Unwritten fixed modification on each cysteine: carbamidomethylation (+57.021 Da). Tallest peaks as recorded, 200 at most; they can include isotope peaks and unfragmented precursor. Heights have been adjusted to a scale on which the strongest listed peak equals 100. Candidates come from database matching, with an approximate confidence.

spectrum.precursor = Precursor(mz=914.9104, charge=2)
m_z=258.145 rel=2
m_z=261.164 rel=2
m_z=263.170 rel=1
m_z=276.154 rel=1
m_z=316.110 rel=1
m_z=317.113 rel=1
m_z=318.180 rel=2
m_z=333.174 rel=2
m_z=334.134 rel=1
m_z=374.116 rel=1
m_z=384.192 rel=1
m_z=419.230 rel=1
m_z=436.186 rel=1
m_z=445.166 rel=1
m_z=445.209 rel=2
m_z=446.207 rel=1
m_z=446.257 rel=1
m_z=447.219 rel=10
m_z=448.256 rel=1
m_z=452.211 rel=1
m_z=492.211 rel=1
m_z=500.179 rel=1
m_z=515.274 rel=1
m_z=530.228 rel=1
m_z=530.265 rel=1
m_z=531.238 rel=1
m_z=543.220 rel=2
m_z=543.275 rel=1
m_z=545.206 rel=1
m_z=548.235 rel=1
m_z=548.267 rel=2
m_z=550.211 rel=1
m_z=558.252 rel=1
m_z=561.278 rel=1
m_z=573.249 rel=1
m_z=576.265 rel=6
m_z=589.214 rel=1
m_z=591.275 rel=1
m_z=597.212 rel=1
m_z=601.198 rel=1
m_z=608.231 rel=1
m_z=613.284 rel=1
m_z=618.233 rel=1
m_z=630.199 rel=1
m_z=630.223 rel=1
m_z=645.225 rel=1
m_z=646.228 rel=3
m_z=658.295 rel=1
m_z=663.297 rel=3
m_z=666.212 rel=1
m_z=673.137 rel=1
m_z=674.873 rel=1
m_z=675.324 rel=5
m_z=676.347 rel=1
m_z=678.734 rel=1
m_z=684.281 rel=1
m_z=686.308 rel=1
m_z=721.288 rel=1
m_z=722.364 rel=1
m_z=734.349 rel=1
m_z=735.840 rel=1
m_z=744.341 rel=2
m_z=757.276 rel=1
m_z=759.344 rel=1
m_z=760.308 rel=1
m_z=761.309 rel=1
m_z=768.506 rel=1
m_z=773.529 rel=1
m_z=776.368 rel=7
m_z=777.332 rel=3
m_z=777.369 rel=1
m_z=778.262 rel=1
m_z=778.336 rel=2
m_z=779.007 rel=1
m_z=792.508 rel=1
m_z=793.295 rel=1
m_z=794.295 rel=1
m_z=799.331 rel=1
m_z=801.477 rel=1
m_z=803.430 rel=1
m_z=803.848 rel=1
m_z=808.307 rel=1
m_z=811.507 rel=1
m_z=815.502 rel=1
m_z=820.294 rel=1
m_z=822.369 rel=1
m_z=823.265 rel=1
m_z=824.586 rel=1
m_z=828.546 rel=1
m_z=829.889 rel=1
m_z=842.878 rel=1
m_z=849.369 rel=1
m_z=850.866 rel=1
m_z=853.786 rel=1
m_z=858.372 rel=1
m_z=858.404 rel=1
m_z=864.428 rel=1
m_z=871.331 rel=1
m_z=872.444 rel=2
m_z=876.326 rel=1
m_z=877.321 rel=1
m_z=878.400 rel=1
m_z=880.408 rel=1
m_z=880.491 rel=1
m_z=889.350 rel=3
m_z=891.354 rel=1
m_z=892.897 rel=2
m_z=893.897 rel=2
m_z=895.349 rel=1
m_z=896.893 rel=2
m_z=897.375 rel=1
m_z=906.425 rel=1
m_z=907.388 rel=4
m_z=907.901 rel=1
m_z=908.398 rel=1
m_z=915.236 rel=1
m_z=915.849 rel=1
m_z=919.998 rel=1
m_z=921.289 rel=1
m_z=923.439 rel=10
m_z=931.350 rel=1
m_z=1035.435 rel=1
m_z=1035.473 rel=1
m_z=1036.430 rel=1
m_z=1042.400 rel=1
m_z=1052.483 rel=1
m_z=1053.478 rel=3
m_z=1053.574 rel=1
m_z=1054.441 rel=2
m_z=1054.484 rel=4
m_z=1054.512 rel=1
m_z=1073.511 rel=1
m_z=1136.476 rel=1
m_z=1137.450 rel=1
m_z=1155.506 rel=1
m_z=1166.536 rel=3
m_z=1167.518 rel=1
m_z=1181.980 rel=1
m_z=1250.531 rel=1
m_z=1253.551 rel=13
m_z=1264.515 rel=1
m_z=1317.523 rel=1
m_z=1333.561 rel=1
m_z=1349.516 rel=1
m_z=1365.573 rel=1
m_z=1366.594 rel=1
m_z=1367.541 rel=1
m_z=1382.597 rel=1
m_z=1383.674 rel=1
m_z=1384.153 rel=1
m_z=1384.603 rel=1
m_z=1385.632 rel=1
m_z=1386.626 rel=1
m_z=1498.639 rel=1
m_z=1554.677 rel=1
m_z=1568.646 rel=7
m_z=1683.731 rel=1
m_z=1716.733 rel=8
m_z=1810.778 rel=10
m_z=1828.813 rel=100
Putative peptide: IFGEESNEFTNDLGEK (99%)
Modifications: none; Calculated mass: 1827.8163 Da; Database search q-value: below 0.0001; Protein: Inositol polyphosphate 1-phosphatase (INPP1, P21327); Taxon: Bos taurus; Order taken from the database: E15-K16
Assignments: 1828.813 (prec), 1253.551 (y11), 447.219 (b4), 923.439 (y8), 776.368 (y7), 1568.646 (y14), 576.265 (b5), 675.324 (y6), 663.297 (b6), 889.350 (b8-NH3), 777.332 (b7), 1166.536 (y10), 258.145 (y2-H2O), 548.267 (a5), 318.180 (b3), 778.336 (b7 13C), 333.174 (y3), 261.164 (b2), 276.154 (y2), 906.425 (y8-NH3), 446.257 (y4), 1382.597 (y12), 316.110 (internal GEE), 561.278 (y5), 1036.430 (b9-NH3), 759.344 (y7-NH3), 558.252 (b5-H2O), 849.369 (y15-H2O^2), 1035.473 (y9-NH3), 1052.483 (y9), 543.275 (y5-H2O), 1136.476 (b10-H2O), 858.372 (y15^2), 1250.531 (b11-H2O), 1035.435 (b9-H2O), 1137.450 (b10-NH3), 777.369 (y7 13C), 317.113 (internal GEE 13C), 1365.573 (b12-H2O), 760.308 (b7-NH3), 658.295 (y6-NH3)

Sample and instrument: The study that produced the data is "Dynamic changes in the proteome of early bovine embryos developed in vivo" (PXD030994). This one is from Bos taurus. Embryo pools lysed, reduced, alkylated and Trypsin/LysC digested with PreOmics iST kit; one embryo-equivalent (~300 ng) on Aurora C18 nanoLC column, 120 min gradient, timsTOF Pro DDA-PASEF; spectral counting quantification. The sample: strain: Holstein (donor dams); material: pooled embryos; setting: developed in vivo; time: blastocyst. Protein digestion was performed with trypsin. Source instrument: timsTOF Pro.